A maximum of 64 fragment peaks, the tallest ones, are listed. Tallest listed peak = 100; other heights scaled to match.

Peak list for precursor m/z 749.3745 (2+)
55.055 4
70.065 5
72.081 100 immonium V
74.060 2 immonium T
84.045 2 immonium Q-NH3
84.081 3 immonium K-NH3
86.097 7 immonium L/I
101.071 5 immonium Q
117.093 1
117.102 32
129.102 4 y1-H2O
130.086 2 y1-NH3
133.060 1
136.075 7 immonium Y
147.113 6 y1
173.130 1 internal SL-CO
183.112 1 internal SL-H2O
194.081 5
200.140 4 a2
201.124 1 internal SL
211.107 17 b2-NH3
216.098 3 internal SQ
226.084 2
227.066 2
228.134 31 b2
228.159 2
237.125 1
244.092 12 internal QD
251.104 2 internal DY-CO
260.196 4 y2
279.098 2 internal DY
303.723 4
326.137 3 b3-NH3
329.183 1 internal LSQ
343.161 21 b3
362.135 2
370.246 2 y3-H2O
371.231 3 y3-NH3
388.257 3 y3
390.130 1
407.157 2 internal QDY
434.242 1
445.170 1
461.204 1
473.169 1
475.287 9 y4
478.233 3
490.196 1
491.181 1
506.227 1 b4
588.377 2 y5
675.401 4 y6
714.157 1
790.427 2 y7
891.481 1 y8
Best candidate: VQDYTTDSLSQLK
Conf.: confident, 99%
Modified residues: none
Molecular formula: C64H104N16O25
Precursor mass error: -0.9 ppm
Backbone bonds with an ion: 11 of 12
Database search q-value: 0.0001
Protein match: Arabinogalactan endo-beta-1,4-galactanase (R53137_KAKDMLNK_00482, A0ABN9YN89)
Position in protein: 324-336
Order not shown by the fragments: V1-Q2

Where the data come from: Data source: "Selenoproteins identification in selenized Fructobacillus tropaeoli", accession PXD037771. This sample is of Fructobacillus tropaeoli origin. Digest: trypsin. Fragmentation by HCD; spectra measured on Q Exactive HF.